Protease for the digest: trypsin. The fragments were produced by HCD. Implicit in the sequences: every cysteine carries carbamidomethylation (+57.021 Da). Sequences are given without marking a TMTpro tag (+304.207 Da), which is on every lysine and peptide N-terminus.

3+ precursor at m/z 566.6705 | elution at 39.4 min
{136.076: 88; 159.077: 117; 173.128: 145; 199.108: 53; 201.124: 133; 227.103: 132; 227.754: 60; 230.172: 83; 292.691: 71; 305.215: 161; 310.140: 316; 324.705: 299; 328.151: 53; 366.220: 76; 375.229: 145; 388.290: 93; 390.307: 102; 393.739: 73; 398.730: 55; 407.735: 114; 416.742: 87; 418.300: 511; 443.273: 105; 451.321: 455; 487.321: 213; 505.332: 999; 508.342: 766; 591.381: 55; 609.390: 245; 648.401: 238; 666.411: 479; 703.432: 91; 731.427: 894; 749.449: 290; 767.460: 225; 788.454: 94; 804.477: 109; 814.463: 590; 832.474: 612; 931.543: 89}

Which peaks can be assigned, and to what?
451.321 (y1 +K), 508.342 (y2 +G), 609.390 (y3 +T), 666.411 (y4 +G), 767.460 (y5 +T), 418.300 (b1 +I), 505.332 (b2 +S), 731.427 (b4 +PE), 832.474 (b5 +T), 931.543 (b6 +V), 591.381 (y3-H2O), 648.401 (y4-H2O), 324.705 (y4-H2O^2), 749.449 (y5-H2O), 375.229 (y5-H2O^2), 487.321 (b2-H2O), 814.463 (b5-H2O), 390.307 (a1), 703.432 (a4), 804.477 (a5), 159.077 (internal TG), 173.128 (internal TV-CO), 199.108 (internal PE-CO), 201.124 (internal TV), 227.103 (internal PE), 310.140 (internal PET-H2O), 328.151 (internal PET), 305.215 (cleaved tag)

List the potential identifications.
ISPETVTGTGK
Probability correct: 0.99

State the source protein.
Microtubule-associated protein 4 (MAP4, P27816), residues 623 to 633.

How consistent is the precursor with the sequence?
The calculated m/z is 566.6692, so the error is +2.4 ppm.